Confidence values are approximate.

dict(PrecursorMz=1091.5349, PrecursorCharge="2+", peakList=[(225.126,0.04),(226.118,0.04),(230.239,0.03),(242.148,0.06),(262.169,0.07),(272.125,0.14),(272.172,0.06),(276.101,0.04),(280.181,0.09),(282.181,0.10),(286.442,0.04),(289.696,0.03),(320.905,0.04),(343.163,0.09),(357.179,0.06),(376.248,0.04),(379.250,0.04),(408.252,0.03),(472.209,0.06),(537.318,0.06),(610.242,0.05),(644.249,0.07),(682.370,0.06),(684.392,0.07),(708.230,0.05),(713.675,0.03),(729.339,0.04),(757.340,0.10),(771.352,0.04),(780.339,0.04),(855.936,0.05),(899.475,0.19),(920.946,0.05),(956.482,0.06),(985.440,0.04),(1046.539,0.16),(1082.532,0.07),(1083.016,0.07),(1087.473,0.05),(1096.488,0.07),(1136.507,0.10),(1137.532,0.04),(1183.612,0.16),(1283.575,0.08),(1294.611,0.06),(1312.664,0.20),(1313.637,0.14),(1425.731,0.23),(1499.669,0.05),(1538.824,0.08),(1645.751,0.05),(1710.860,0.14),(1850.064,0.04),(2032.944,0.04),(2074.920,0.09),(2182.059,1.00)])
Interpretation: GDVAEGDLIEHFSQFGTVEK[Label:2H(4)]
Confidence: 99%
Molecular formula: C96H140[2H]4N24O34
Theoretical neutral mass: 2181.0528 Da
Matched intensity: 70%
Backbone bonds with an ion: 13 of 19
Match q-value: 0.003
Fragment assignments:
262.169,y2-18
272.125,b3
280.181,y2
343.163,b4
357.179,int VAEG
379.250,y3
472.209,b5
537.318,y5
644.249,b7
684.392,y6
729.339,a8
757.340,b8
855.936,y15(2+)
899.475,y8
1046.539,y9
1082.532,precursor-18(2+)
1083.016,precursor-17(2+)
1136.507,b11
1183.612,y10
1283.575,b12
1294.611,y11-18
1312.664,y11
1425.731,y12
1538.824,y13
1645.751,b15
1710.860,y15
2182.059,precursor

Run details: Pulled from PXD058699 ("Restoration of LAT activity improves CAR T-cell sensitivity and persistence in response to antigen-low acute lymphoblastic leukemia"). Taxonomy: Homo sapiens. Digestion enzyme: trypsin. The measurements were made on Q Exactive HF-X. Where isotope peaks gave a fragment's charge, it was converted to its singly charged m/z.